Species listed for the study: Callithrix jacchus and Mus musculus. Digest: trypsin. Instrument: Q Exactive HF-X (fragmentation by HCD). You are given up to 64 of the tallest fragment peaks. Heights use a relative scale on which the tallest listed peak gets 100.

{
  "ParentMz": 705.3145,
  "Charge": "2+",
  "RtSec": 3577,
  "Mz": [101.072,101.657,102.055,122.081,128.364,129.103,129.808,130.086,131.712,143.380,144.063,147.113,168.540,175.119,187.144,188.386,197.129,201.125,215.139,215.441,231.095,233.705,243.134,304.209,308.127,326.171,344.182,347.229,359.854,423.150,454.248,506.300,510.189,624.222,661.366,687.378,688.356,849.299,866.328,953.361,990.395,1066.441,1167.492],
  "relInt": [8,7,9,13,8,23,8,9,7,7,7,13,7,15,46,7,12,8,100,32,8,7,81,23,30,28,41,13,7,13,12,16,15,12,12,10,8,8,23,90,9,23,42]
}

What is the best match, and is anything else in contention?
LETLSNQNSDC[Carboxymethyl]K
Est. probability: 99%

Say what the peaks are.
101.072 (imm(Q)), 102.055 (imm(E)), 129.103 (y1-H2O+), 130.086 (y1-NH3+), 147.113 (y1+), 201.125 (int. LS), 215.139 (a2+), 231.095 (int. ET), 243.134 (b2+), 308.127 (y2+), 326.171 (b3-H2O+), 344.182 (b3+), 423.150 (y3+), 510.189 (y4+), 624.222 (y5+), 849.299 (y7-NH3+), 866.328 (y7+), 953.361 (y8+), 1066.441 (y9+), 1167.492 (y10+)

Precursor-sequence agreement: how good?
Compared with the calculated m/z (705.3143), the error amounts to +0.3 ppm.

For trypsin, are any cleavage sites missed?
It has none.